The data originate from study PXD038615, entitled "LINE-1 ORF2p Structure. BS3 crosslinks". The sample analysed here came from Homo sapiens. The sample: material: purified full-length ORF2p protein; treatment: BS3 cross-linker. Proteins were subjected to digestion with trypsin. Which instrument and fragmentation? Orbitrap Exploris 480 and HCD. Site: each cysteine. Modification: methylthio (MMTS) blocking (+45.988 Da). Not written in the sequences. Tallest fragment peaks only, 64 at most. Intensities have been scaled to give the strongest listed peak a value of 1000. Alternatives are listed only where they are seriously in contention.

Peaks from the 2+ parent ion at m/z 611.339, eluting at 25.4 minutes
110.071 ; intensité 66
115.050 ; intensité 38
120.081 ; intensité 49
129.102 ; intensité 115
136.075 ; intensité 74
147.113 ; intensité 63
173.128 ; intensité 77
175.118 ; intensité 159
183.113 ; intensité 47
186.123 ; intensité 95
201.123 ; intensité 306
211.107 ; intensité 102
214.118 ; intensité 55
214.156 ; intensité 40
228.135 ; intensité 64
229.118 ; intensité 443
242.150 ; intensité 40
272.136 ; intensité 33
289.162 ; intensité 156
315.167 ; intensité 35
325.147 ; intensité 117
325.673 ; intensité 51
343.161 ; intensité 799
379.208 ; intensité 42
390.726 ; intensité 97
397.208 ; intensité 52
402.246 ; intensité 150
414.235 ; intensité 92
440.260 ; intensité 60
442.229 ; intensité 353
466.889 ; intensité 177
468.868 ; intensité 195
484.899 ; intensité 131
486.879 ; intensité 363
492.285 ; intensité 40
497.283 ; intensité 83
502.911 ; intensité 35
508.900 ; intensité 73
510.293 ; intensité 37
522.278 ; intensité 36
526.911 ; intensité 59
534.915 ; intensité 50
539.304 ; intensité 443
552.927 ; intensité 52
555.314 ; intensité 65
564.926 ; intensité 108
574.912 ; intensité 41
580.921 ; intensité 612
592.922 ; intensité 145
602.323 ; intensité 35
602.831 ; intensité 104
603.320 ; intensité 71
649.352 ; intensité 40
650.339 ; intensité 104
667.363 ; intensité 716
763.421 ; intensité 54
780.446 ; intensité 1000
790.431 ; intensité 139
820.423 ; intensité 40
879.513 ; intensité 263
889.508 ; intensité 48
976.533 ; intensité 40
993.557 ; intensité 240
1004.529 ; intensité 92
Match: (fo)-SINVIQHINR
Assignment confidence: highly likely, 85%
Mods: formylation on the N-terminus
Elemental formula: C52H88N18O16
Theoretical neutral mass: 1220.6626 Da
Backbone bonds with an ion: 8 of 9
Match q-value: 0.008
Ions assigned: 175.118 = y1, 289.162 = y2, 402.246 = y3, 539.304 = y4, 667.363 = y5, 780.446 = y6, 390.726 = y6 2+, 879.513 = y7, 440.260 = y7 2+, 993.557 = y8, 497.283 = y8 2+, 229.118 = b2, 343.161 = b3, 442.229 = b4, 555.314 = b5, 820.423 = b7, 272.136 = y2-NH3, 522.278 = y4-NH3, 650.339 = y5-NH3, 325.673 = y5-NH3 2+, 763.421 = y6-NH3, 976.533 = y8-NH3, 211.107 = b2-H2O, 325.147 = b3-H2O, 201.123 = a2, 315.167 = a3, 414.235 = a4, 186.123 = internal-NV-CO, 214.118 = internal-NV, 214.156 = internal-IQ-CO, 228.135 = internal-IN, 242.150 = internal-IQ, 379.208 = internal-IQH, 110.071 = imm(H)